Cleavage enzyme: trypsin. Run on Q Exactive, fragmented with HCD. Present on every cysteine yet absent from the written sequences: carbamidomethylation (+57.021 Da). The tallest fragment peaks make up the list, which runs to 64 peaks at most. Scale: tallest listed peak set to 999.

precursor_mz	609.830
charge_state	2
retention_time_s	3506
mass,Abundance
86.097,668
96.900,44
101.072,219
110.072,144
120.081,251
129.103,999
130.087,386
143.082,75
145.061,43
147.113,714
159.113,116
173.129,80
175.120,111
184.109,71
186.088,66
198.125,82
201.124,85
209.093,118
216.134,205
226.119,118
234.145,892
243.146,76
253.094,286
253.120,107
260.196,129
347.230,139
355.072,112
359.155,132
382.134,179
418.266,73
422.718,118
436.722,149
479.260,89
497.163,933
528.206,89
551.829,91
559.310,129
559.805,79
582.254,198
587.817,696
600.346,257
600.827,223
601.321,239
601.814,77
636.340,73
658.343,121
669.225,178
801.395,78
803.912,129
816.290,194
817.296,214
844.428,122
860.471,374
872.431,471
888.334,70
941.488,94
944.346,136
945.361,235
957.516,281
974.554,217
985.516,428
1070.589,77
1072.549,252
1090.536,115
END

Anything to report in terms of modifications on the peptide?
No modification to report.

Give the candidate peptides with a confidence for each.
TPLRDSMALSK
Assignment confidence: 99%

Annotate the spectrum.
y1 = 147.113 | y2 = 234.145 | y3 = 347.230 | y4 = 418.266 | y6 = 636.340 | y10^2 = 559.310 | b7 = 801.395 | b8 = 872.431 | b8^2 = 436.722 | b9 = 985.516 | b10 = 1072.549 | y1-18 = 129.103 | y1-17 = 130.087 | y2-18 = 216.134 | a9 = 957.516 | precursor-18^2 = 600.827 | precursor-17^2 = 601.321 | imm. L/I = 86.097

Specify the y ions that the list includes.
y1, y2, y3, y4, y6 and y10.

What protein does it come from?
L-serine dehydratase/L-threonine deaminase (Sds, Q8VBT2), residues 11 to 21.

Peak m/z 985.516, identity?
What appears at m/z 985.516 is b9, namely the first 9 residues (TPLRDSMAL), charge 1+.